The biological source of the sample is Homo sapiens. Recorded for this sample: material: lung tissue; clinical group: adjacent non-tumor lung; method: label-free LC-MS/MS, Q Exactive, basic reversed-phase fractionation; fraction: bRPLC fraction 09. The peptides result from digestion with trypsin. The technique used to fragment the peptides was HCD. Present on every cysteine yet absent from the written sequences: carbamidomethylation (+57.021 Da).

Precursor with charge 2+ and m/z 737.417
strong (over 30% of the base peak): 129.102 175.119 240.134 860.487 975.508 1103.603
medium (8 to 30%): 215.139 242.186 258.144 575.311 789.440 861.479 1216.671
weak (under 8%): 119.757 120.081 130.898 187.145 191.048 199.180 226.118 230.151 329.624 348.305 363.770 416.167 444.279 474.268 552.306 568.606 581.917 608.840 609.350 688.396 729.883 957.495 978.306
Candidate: [Carbamyl]-TILKDATLTALDR (confidence 0.99)
Mods: carbamylation on the N-terminus; Bond coverage: 9 of 12; From protein: Trifunctional enzyme subunit alpha, mitochondrial (HADHA, P40939); Protein positions: 387-399; Order taken from the database: T1-I2, A10-D12
Peaks accounted for: b_2-H2O (240.134) | y_9 (975.508) | y_10 (1103.603) | y_1 (175.119) | y_8 (860.487) | b_2 (258.144) | int. TL (215.139) | y_7 (789.440) | int. LK (242.186) | y_11 (1216.671) | y_5 (575.311) | int. TL-CO (187.145) | y_9-H2O (957.495) | y_10++ (552.306) | y_6 (688.396) | y_11++ (608.840) | a_2 (230.151) | y_4 (474.268)